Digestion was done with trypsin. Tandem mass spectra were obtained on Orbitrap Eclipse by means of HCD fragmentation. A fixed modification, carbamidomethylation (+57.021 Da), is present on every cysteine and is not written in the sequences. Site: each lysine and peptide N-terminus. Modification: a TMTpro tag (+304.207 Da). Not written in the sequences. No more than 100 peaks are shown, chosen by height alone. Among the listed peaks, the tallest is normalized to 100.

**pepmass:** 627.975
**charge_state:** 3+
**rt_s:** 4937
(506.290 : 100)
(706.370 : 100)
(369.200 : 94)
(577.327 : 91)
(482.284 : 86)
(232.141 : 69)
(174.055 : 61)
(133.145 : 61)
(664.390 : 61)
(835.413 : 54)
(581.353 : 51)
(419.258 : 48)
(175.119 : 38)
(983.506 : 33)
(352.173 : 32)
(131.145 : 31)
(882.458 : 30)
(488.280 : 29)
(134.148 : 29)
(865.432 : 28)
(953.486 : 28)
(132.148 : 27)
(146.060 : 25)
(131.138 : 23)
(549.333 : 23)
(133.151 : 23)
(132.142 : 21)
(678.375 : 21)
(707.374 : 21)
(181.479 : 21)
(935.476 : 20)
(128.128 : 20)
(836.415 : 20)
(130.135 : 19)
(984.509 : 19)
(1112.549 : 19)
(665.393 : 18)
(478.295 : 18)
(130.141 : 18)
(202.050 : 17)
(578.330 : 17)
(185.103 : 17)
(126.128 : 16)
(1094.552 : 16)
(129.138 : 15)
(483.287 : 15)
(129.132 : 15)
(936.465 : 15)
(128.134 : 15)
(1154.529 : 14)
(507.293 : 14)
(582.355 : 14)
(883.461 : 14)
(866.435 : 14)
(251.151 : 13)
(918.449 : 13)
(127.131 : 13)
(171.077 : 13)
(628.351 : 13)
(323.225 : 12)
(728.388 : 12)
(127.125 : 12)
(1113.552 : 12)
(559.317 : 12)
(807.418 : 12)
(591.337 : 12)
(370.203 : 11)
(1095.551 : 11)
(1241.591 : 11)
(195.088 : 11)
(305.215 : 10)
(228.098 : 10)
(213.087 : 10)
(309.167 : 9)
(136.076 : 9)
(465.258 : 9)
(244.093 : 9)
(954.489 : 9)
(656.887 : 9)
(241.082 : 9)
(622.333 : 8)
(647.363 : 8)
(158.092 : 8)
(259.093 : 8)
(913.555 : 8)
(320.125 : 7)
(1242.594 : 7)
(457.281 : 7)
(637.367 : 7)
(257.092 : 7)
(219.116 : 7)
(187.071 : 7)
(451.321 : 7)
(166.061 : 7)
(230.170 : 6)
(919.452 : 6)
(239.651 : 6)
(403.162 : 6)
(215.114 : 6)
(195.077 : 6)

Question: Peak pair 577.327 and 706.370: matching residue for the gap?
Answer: Here the gap is 129.043, a match for glutamate (E) with its residue mass of 129.043.

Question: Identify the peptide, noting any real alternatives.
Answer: NSAEETW[Dioxidation]M[Oxidation]VIHGR
Confidence: 0.90

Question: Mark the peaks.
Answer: 126.128 is reporter | 127.125 is reporter | 127.131 is reporter | 128.128 is reporter | 128.134 is reporter | 129.132 is reporter | 129.138 is reporter | 130.135 is reporter | 130.141 is reporter | 131.138 is reporter | 131.145 is reporter | 132.142 is reporter | 132.148 is reporter | 133.145 is reporter | 133.151 is reporter | 134.148 is reporter | 158.092 is y1-NH3 | 175.119 is y1 | 185.103 is y3^2+ | 195.088 is int(HG) | 215.114 is y2-NH3 | 232.141 is y2 | 241.082 is int(EE-H2O) | 251.151 is int(IH) | 259.093 is int(EE) | 305.215 is cleaved tag | 320.125 is int(TW[Dioxidation]) | 352.173 is y3-NH3 | 369.200 is y3 | 370.203 is y3 M+1 | 419.258 is b1 | 465.258 is y4-NH3 | 478.295 is a2 | 482.284 is y4 | 483.287 is y4 M+1 | 488.280 is b2-H2O | 506.290 is b2 | 507.293 is b2 M+1 | 549.333 is a3 | 559.317 is b3-H2O | 577.327 is b3 | 578.330 is b3 M+1 | 581.353 is y5 | 582.355 is y5 M+1 | 664.390 is y6-CH4SO | 665.393 is y6-CH4SO M+1 | 678.375 is a4 | 706.370 is b4 | 707.374 is b4 M+1 | 728.388 is y6 | 807.418 is a5 | 835.413 is b5 | 836.415 is b5 M+1 | 882.458 is y7-CH4SO | 883.461 is y7-CH4SO M+1 | 918.449 is b6-H2O | 919.452 is b6-H2O M+1 | 936.465 is b6 | 983.506 is y8-CH4SO | 984.509 is y8-CH4SO M+1 | 1112.549 is y9-CH4SO | 1113.552 is y9-CH4SO M+1 | 1154.529 is b7 | 1241.591 is y10-CH4SO | 1242.594 is y10-CH4SO M+1